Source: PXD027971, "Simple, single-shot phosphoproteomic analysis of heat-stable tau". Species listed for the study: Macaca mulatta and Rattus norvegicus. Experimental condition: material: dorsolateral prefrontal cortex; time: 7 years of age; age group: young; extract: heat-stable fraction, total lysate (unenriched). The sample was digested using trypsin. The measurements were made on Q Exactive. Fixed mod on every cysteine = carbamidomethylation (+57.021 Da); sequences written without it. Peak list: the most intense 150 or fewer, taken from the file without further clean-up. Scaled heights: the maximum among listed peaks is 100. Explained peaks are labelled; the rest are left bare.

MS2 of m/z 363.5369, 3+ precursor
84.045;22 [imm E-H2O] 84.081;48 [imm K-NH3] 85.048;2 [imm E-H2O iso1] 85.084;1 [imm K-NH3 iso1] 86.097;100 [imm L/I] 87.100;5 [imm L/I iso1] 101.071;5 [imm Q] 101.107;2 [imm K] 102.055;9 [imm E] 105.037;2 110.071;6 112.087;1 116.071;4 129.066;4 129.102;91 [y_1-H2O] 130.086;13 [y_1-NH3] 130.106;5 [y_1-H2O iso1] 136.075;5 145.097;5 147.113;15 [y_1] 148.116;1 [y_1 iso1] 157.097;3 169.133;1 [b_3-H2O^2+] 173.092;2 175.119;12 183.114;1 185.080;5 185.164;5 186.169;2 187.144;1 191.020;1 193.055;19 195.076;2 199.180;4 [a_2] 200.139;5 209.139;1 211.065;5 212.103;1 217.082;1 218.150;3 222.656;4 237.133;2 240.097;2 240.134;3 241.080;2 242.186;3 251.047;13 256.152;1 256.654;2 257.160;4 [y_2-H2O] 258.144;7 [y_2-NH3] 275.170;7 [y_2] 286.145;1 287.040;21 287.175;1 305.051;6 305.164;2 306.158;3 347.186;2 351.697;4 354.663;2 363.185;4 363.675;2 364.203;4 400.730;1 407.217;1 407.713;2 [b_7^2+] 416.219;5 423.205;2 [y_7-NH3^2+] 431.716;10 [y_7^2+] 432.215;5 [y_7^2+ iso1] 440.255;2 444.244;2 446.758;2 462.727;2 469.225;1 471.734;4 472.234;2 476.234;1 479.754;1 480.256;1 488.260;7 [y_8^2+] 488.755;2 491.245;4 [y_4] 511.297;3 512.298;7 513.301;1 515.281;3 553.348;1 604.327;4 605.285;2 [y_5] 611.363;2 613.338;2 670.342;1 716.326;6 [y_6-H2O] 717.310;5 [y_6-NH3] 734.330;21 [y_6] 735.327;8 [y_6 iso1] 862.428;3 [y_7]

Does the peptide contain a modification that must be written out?
No reportable modification.

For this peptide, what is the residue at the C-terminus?
Lysine [K].

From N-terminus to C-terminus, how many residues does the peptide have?
The peptide has 9 residues.

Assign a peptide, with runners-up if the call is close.
- ILKENSEQK | 99%

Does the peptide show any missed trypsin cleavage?
Missed after K3; count 1.

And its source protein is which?
Ermin (ERMN, A0A1D5Q5I2, Macaca mulatta), residues 114 to 122; number of other genes with the same peptide: 1.

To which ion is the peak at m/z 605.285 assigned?
At m/z 605.285: y_5, corresponding to the last 5 residues (NSEQK), charge 1+.